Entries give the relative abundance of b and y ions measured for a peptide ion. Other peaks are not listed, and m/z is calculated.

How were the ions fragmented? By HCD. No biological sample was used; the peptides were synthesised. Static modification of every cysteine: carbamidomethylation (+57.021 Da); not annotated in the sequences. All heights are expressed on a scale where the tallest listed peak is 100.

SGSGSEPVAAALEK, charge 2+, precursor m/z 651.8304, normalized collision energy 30
145.061 8 b2
147.113 3 y1
232.093 6 b3
276.155 4 y2
289.114 4 b4
376.146 3 b5
389.239 6 y3
399.740 10 y8++
460.277 8 y4
505.189 5 b6
531.314 7 y5
579.804 1 y12++
602.351 12 y6
701.310 1 b8
701.419 4 y7
798.472 100 y8
927.515 15 y9
1014.547 11 y10
1071.568 11 y11
1158.600 2 y12

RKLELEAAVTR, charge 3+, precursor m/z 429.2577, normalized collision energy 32
175.119 18 y1
188.121 1 y3++
199.647 1 b3++
223.640 2 y4++
264.169 4 b4++
276.167 25 y2
285.203 5 b2
320.711 9 b5++
375.235 39 y3
385.232 5 b6++
398.287 7 b3
420.751 5 b7++
446.272 67 y4
456.269 1 b8++
501.285 1 y9++
517.309 100 y5
527.330 39 b4
640.414 10 b5
646.352 49 y6
759.436 8 y7
769.457 11 b6
840.494 3 b7
888.479 1 y8
911.531 2 b8

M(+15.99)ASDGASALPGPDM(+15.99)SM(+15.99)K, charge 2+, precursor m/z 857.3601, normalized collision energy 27
219.080 10 b2
306.112 2 b3
421.139 3 b4
528.216 3 y4
549.197 2 b6
636.229 3 b7
707.266 7 b8
740.295 2 y6
797.317 3 y7
820.351 20 b9
894.370 100 y8
1007.454 15 y9
1078.491 8 y10
1165.523 13 y11
1236.560 2 y12
1293.581 3 y13

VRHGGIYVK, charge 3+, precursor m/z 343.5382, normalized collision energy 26
147.113 55 y1
197.121 27 b3++
225.632 10 b4++
246.181 21 y2
254.143 15 b5++
256.177 17 b2
310.685 36 b6++
387.219 8 y7++
392.217 28 b7++
393.236 10 b3
409.245 32 y3
465.269 11 y8++
507.279 48 b5
522.329 7 y4
579.350 14 y5
620.363 100 b6
636.372 9 y6
783.426 67 b7

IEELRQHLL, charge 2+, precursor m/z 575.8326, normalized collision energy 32
132.102 3 y1
243.134 34 b2
245.186 17 y2
372.177 11 b3
382.245 7 y3
385.214 2 b6++
390.248 3 y6++
453.743 99 b7++
454.769 10 y7++
510.285 45 b8++
519.291 44 y8++
641.362 11 b5
666.405 15 y5
769.420 35 b6
779.489 20 y6
906.479 100 b7
908.531 54 y7
1019.563 5 b8
1037.574 42 y8

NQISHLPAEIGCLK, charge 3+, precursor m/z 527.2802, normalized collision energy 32
147.113 13 y1
243.109 24 b2
260.197 10 y2
290.646 3 b5++
295.670 4 y5++
356.193 4 b3
420.228 6 y3
443.225 2 b4
444.236 49 y8++
477.249 59 y4
495.754 2 b9++
500.778 3 y9++
552.296 4 b10++
569.308 8 y10++
580.284 12 b5
590.333 41 y5
612.824 13 y11++
669.366 14 y12++
693.368 15 b6
719.376 35 y6
733.395 2 y13++
790.413 29 y7
790.421 29 b7
861.458 4 b8
887.466 100 y8
990.500 5 b9
1000.550 12 y9
1137.609 1 y10

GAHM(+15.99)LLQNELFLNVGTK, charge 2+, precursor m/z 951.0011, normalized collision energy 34
147.113 18 y1
248.160 18 y2
266.125 100 b3
305.182 58 y3
404.250 39 y4
413.160 61 b4
441.219 3 b8++
505.740 9 b9++
518.293 47 y5
526.244 40 b5
562.282 7 b10++
631.377 35 y6
635.816 4 b11++
639.328 27 b6
767.387 8 b7
778.446 30 y7
881.430 4 b8
886.972 3 y15++
891.530 15 y8
1010.472 11 b9
1020.572 9 y9
1123.556 8 b10
1134.615 19 y10
1262.674 15 y11
1270.625 6 b11
1375.758 16 y12
1488.842 10 y13

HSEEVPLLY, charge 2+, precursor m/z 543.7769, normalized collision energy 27
182.081 37 y1
225.098 3 b2
291.630 2 b5++
295.165 25 y2
340.156 39 b6++
354.141 1 b3
396.698 4 b7++
408.249 1 y3
453.240 1 b8++
483.183 7 b4
505.302 8 y4
582.252 69 b5
679.305 3 b6
792.389 100 b7
905.473 23 b8

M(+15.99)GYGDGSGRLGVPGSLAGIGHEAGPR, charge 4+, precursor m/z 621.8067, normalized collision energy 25
175.119 1 y1
205.064 28 b2
272.172 1 y2
329.193 2 y3
333.670 6 y6++
362.180 7 y7++
368.127 39 b3
400.230 6 y4
418.722 3 y8++
425.149 4 b4
440.234 65 y14+++
447.233 8 y9++
449.180 1 b9++
473.256 2 y15+++
482.752 7 y10++
505.722 1 b10++
529.273 5 y5
534.232 6 b11++
539.294 2 y11++
540.176 7 b5
582.810 2 y12++
583.767 17 b12++
600.999 6 y19+++
611.320 7 y13++
630.010 5 y20+++
649.017 38 y21+++
652.651 1 b21+++
659.847 62 y14++
666.332 5 y6
687.359 17 y22+++
695.665 1 b22+++
704.320 4 b15++
706.366 100 y23+++
719.344 1 b23+++
723.353 14 y7
737.892 2 y16++
760.721 30 y24+++
760.862 1 b16++
779.728 24 y25+++
794.434 1 y17++
796.380 1 b17++
824.891 4 b18++
836.437 1 y8
893.459 6 y9
964.496 3 y10
1067.458 1 b11
1166.526 5 b12